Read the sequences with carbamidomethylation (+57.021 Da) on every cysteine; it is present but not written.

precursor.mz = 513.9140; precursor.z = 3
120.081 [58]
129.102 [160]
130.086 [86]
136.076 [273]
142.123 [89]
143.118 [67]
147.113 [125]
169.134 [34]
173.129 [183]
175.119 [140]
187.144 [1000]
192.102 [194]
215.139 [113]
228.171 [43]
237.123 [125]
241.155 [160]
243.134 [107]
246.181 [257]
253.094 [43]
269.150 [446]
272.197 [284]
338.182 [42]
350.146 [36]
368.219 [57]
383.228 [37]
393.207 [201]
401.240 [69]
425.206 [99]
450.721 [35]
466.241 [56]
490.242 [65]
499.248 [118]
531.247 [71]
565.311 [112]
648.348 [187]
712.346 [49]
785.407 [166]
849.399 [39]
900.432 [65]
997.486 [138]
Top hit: TIYTPDHM(+15.99)VQYR (99%)
Mods: oxidation on M8
Mass error: +0.9 ppm
Matched intensity: 52%
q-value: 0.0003
Peak identities:
136.076 imm Y
175.119 y1
187.144 a2
215.139 b2
338.182 y2
350.146 int. PDH
393.207 y6-CH4SO²⁺
425.206 y6²⁺
466.241 y3
499.248 y8-CH4SO²⁺
531.247 y8²⁺
565.311 y4
648.348 y5-CH4SO
712.346 y5
785.407 y6-CH4SO
849.399 y6
900.432 y7-CH4SO
997.486 y8-CH4SO

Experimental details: Digestion was done with trypsin. Spectra from Q Exactive, fragmentation method HCD.